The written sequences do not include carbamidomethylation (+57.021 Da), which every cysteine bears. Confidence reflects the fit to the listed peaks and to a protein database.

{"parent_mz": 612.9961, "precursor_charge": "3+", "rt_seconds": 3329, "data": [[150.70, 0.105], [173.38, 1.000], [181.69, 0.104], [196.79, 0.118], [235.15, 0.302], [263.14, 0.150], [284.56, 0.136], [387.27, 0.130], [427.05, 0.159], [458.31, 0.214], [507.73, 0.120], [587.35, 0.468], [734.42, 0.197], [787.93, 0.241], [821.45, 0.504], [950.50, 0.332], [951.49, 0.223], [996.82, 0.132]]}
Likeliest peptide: YVPIAETIESFEAIVR
ID confidence: 0.90
PTMs: none
Formula: C85H133N19O26
Theoretical neutral mass: 1835.9669 Da
Error: -0.2 ppm
Explained intensity: 55%
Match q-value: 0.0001
Protein: ATP synthase subunit beta (atpD1, A0A0D8FYN2)
Position in protein: 438-453
Protein's organism: Ferrimicrobium acidiphilum
Stretches of unproven order: Y1-V2, P3-I8, I14-R16
Fragment assignments: [(235.15, "a2"), (263.14, "b2"), (387.27, "y3"), (458.31, "y4"), (587.35, "y5"), (734.42, "y6"), (787.93, "y14²⁺"), (821.45, "y7"), (950.50, "y8")]

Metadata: The biological material was derived from Ferrimicrobium acidiphilum DSM 19497. Recorded for this sample: strain: DSM 19497; material: cells. Protein cleavage by trypsin. Acquisition: HCD on Orbitrap Fusion.